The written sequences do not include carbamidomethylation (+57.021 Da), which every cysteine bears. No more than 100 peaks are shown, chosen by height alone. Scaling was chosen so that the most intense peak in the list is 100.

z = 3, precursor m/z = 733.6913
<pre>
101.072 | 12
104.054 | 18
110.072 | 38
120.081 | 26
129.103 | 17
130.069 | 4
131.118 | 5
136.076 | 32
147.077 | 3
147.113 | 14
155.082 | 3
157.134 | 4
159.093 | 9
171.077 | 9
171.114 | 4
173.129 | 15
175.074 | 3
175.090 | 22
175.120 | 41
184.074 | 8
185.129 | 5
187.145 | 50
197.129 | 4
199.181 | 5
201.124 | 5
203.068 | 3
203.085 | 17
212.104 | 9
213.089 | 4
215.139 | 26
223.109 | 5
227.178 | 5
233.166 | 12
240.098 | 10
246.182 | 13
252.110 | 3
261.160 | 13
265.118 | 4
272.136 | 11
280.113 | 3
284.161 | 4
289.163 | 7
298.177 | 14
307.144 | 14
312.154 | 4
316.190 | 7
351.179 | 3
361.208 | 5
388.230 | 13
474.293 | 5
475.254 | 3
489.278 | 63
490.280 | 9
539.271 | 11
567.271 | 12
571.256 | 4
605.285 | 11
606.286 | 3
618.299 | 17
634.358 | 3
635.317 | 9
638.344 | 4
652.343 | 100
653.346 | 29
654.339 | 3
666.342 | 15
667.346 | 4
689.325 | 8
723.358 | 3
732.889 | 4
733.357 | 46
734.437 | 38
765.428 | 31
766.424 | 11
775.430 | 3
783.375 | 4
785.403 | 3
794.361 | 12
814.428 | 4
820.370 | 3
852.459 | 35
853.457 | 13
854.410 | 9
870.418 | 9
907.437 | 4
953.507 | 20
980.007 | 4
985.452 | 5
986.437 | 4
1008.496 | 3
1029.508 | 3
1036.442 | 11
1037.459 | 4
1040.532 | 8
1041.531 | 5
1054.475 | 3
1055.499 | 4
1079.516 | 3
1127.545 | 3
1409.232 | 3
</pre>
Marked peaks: 652.343 y5 | 489.278 y4 | 175.120 y1 | 110.072 immonium H | 852.459 y7 | 136.076 immonium Y | 765.428 y6 | 653.346 y5 iso1 | 120.081 immonium F | 175.090 a2 | 953.507 y8 | 104.054 immonium M | 203.085 b2 | 666.342 b6 | 173.129 int(SL-28) | 853.457 y7 iso1 | 388.230 y3 | 567.271 b5 | 272.136 y2-17 | 635.317 y5-17 | 490.280 y4 iso1 | 870.418 b8 | 1040.532 y9 | 289.163 y2 | 201.124 int(SL) | 985.452 b9 | 1041.531 y9 iso1 | 185.129 int(AL) | 638.344 a6 | 667.346 b6 iso1 | 571.256 b11-18^2+ | 157.134 int(AL-28) | 265.118 int(YT) | 1054.475 b10-18 | 351.179 int(NHV) | 252.110 int(NH) | 723.358 b7 | 203.068 int(DS)
Proposed peptide: MALNHVGFDSSSTSLYTVNR [99%]
Theoretical neutral mass: 2198.0426 Da
Error: +4.3 ppm
Explained intensity: 54%
Bonds covered: 15 of 19
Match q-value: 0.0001
Taxon: Neurospora crassa

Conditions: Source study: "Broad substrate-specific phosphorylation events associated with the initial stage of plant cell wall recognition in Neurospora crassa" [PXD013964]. This one is from Neurospora crassa. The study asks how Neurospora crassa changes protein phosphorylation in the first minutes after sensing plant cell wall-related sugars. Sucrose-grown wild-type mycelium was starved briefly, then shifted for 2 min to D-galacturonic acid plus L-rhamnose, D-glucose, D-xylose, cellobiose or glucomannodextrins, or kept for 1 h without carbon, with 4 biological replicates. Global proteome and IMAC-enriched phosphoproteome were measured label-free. Experimental condition: strain: FGSC 2489; genotype: wild type; medium: Vogel's salts, pre-grown on 2% sucrose; treatment: D-xylose; dose: 2 mM; time: 2 minute. Proteolytic enzyme: trypsin. The measurements were made on Q Exactive.